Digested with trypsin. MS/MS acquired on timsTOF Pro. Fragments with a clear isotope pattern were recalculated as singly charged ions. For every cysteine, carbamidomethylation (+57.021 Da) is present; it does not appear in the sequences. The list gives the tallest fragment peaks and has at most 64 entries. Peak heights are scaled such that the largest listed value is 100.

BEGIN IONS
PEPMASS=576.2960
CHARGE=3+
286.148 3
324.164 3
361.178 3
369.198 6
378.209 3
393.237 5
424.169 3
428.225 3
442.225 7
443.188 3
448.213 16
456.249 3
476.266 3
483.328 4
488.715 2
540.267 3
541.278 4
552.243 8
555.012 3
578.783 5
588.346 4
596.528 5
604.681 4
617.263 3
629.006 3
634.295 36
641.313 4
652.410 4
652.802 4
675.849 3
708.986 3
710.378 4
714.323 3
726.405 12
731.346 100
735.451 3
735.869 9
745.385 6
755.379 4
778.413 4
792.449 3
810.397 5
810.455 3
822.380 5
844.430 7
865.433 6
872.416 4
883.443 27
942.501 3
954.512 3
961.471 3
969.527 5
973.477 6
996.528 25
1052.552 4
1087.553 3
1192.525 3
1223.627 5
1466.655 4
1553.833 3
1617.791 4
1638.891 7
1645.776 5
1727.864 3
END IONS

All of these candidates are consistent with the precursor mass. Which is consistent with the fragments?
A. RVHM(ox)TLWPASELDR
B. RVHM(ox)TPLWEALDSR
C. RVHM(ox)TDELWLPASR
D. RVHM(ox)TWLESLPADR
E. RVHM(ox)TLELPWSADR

Candidate E.

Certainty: 0.99
Annotation: 731.35 is y6, 634.30 is y5, 883.44 is b7, 996.53 is b8, 448.21 is y4, 442.23 is b7++, 844.43 is y7, 973.48 is y8, 865.43 is b7-H2O, 393.24 is b3, 641.31 is b5, 617.26 is y5-NH3, 540.27 is b4, 714.32 is y6-NH3, 361.18 is y3